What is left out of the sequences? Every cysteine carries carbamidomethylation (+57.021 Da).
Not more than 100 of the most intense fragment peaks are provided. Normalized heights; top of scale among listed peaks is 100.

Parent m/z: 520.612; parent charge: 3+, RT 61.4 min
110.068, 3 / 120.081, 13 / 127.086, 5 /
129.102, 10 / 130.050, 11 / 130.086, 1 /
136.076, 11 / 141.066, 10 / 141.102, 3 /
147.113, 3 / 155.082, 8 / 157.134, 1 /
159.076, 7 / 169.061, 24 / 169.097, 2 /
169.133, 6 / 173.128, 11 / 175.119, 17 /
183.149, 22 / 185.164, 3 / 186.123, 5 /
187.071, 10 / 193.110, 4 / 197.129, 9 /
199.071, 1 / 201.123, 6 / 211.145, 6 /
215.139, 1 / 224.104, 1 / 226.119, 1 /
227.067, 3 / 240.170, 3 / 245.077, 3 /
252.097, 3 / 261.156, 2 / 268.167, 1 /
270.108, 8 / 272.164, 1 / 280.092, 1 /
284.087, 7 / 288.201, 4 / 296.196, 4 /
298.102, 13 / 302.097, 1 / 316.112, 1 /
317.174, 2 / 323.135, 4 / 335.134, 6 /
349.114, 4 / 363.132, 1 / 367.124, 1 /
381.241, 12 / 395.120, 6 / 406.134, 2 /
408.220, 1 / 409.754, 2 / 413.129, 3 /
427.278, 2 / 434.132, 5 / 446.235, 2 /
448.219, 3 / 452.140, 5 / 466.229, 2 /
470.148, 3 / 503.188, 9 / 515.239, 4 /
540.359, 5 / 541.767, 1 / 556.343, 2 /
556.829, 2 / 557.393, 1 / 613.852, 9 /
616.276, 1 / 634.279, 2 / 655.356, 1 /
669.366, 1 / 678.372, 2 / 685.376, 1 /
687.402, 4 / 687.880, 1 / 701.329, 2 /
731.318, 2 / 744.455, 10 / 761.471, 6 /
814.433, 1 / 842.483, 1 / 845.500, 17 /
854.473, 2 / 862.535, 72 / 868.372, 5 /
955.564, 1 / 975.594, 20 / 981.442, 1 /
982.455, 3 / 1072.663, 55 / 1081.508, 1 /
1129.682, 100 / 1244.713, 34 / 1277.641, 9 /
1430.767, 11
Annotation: 175.12 y1 | 288.20 y2 | 557.39 y4 | 761.47 y6 | 381.24 y6^2 | 862.54 y7 | 975.59 y8 | 1072.66 y9 | 1129.68 y10 | 1244.71 y11 | 1430.77 y13 | 187.07 b2 | 316.11 b3 | 427.28 y3-NH3 | 540.36 y4-NH3 | 744.46 y6-NH3 | 845.50 y7-NH3 | 556.34 y10-H2O^2 | 556.83 y10-NH3^2 | 613.85 y11-H2O^2 | 678.37 y12-H2O^2 | 169.06 b2-H2O | 298.10 b3-H2O | 413.13 b4-H2O | 470.15 b5-H2O | 159.08 a2 | 127.09 internal-GP-CO | 155.08 internal-GP | 183.15 internal-PI-CO | 197.13 internal-IT-H2O | 211.15 internal-PI | 215.14 internal-IT | 227.07 internal-ED-H2O | 245.08 internal-ED | 268.17 internal-GPI | 270.11 internal-DGP | 284.09 internal-GED-H2O | 302.10 internal-GED | 120.08 immonium F
Likeliest peptide: EGEDGPITGFLRIR
Reliability: 99%
Molecular formula: C68H110N20O22; Calculated mass: 1558.8104 Da; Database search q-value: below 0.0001; Protein match: Coatomer subunit beta (SMACR_07343, A0A8S8ZH61); Protein's organism: Sordaria macrospora

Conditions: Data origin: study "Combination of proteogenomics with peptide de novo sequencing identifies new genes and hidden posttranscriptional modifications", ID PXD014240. The sample was taken from Sordaria macrospora. The protease used was trypsin.